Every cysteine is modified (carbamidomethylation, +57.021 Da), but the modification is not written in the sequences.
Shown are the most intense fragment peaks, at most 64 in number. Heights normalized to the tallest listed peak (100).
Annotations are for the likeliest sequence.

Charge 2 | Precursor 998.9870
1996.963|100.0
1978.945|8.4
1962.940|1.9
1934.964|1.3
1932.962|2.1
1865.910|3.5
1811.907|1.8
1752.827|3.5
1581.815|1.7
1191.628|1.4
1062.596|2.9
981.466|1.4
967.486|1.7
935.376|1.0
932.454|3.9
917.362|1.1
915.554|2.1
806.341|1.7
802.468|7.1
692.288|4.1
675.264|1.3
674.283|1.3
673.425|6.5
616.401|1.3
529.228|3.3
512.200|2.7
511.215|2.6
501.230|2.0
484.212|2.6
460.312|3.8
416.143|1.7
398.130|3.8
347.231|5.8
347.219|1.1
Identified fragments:
m/z 347.231: y3 +SLK
m/z 460.312: y4 +I
m/z 616.401: y6 +GV
m/z 673.425: y7 +G
m/z 802.468: y8 +E
m/z 915.554: y9 +I
m/z 1062.596: y10 +M(ox)
m/z 1191.628: y11 +E
m/z 1581.815: y14 +LYN
m/z 416.143: b4
m/z 529.228: b5 +L
m/z 692.288: b6 +Y
m/z 806.341: b7 +N
m/z 935.376: b8 +E
m/z 398.130: b4-18
m/z 511.215: b5-18
m/z 512.200: b5-17
m/z 674.283: b6-18
m/z 675.264: b6-17
m/z 917.362: b8-18
m/z 501.230: a5
m/z 1996.963: precursor
Rank 1: EGNDLYNEM(ox)IEGGVISLK 99%
PTMs: oxidation on M9
Chemical formula: C85H137N21O32S
Calculated monoisotopic mass: 1995.9459 Da
Share of listed intensity explained: 83%
Bond coverage: 11 of 17
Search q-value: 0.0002
Measured neutral mass: 1995.959 Da

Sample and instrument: Digestion of the proteins employed trypsin. The spectra were recorded on timsTOF Pro.